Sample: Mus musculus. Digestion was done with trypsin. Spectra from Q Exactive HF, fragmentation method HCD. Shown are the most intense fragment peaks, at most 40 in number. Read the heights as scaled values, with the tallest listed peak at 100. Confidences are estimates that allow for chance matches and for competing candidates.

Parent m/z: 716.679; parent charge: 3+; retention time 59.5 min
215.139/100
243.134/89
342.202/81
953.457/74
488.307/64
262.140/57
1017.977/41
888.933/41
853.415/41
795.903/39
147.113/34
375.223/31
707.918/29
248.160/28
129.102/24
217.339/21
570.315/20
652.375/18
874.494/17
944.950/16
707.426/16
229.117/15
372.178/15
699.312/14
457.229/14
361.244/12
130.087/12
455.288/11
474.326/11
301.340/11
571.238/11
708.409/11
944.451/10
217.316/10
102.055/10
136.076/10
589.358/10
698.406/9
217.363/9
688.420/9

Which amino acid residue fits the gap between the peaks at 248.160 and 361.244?
The observed gap, 113.084, agrees with the residue mass of leucine or isoleucine (L/I), 113.084.

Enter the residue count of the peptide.
Peptide length = 20 residues.

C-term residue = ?
K (lysine).

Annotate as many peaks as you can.
147.113 [y(1)] | 248.160 [y(2)] | 361.244 [y(3)] | 474.326 [y(4)] | 589.358 [y(5)] | 688.420 [y(6)] | 874.494 [y(8)] | 795.903 [y(15)++] | 853.415 [y(16)++] | 888.933 [y(17)++] | 953.457 [y(18)++] | 1017.977 [y(19)++] | 243.134 [b(2)] | 372.178 [b(3)] | 129.102 [y(1)-H2O] | 130.087 [y(1)-NH3] | 944.451 [y(18)-H2O++] | 944.950 [y(18)-NH3++] | 215.139 [a(2)] | 229.117 [EV internal] | 342.202 [DLL internal] | 457.229 [EVDL internal] | 102.055 [imm. E]

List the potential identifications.
IEEAN[+0.9840]GRETTGDGEVDLLTK (0.98)

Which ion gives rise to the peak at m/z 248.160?
m/z 248.160 represents y(2), namely the last 2 residues (TK), charge 1+.

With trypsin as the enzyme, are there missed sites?
1: after R7.

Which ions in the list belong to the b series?
b2 and b3.

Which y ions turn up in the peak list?
y1, y2, y3, y4, y5, y6, y8, y15, y16, y17, y18 and y19.